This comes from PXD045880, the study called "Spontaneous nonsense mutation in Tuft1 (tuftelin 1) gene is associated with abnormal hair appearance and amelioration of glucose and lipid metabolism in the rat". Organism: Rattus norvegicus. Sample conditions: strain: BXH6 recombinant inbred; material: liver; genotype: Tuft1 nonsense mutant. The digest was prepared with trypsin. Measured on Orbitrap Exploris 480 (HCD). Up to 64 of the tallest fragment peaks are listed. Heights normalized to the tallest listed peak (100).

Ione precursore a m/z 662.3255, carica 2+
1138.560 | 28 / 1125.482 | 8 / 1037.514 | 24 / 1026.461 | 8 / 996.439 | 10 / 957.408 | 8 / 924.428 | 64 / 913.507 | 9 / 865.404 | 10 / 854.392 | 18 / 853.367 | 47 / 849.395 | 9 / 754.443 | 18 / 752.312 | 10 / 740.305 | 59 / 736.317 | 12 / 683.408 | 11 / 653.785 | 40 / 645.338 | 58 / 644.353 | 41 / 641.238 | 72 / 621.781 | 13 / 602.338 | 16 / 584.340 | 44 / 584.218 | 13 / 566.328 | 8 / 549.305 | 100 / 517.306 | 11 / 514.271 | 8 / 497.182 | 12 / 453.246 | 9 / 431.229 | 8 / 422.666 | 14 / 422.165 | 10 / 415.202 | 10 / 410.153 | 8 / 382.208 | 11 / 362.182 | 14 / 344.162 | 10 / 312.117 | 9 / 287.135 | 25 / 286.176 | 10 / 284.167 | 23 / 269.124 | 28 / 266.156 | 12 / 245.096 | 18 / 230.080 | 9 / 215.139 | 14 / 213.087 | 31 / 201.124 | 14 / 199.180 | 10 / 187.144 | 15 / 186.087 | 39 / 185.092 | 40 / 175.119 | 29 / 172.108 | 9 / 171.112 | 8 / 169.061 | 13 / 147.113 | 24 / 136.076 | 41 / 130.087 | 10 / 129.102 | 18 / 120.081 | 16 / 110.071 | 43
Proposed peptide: GQTLALVGSSGC[+45.9877]GK (99%)
Bond coverage: 9 of 13 | Precursor neutral mass: 1322.636 Da | Order not fixed by the main ion series: G1-Q2, A5-L6, G11-G13
Ion assignments:
y(1) 147.113
y(4) 410.153
y(5) 497.182
y(6) 584.218
y(7) 641.238
y(8) 740.305
y(10) 924.428
y(11) 1037.514
y(12) 1138.560
b(2) 186.087
b(3) 287.135
b(6) 584.340
b(7) 683.408
y(1)-H2O 129.102
y(1)-NH3 130.087
y(7)-H2O^2+ 312.117
b(2)-NH3 169.061
b(3)-H2O 269.124
b(4)-H2O 382.208
b(5)-H2O 453.246
b(6)-H2O 566.328
internal-TLA 286.176